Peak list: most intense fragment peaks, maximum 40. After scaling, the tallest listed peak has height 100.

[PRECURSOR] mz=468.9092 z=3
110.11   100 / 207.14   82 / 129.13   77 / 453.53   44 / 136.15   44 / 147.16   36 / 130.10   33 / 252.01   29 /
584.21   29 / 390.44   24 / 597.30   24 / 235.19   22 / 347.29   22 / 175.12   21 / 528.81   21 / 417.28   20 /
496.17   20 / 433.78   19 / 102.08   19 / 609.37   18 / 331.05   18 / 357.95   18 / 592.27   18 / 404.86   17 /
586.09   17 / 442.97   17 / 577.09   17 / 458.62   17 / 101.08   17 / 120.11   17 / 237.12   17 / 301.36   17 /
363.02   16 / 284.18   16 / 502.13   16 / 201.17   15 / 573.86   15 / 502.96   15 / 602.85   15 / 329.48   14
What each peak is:
mz,ion
110.11,imm. H
207.14,a2
129.13,y1-H2O
147.16,y1
597.30,y5
235.19,b2
528.81,y9(2+)
404.86,b7(2+)
586.09,y10(2+)
120.11,imm. F
284.18,y2
Possible sequences:
1. SFNHNAHLTVHK - 90%
Chemical formula: C62H93N21O17
Explained intensity: 42%
Bonds covered: 5 of 11
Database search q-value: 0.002
Protein: Zinc finger protein 8 (ZNF8, P17098)
Location: 265-276
Observed mass: 1403.706 Da
Residues whose order the peaks leave open: S1-F2, H4-H7, L8-V10

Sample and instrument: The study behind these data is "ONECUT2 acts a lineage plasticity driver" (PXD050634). Sample species: Homo sapiens. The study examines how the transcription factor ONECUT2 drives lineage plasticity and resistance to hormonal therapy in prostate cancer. Recorded for this sample: treatment: Myc-Trap pull-down (bait ONECUT2-myc); extract: Myc-Trap immunoprecipitate, in-gel tryptic digest. The digest was prepared with trypsin. Tandem mass spectra were obtained on Orbitrap Fusion Lumos. MS2 resolution: low (0.5 m/z tolerance).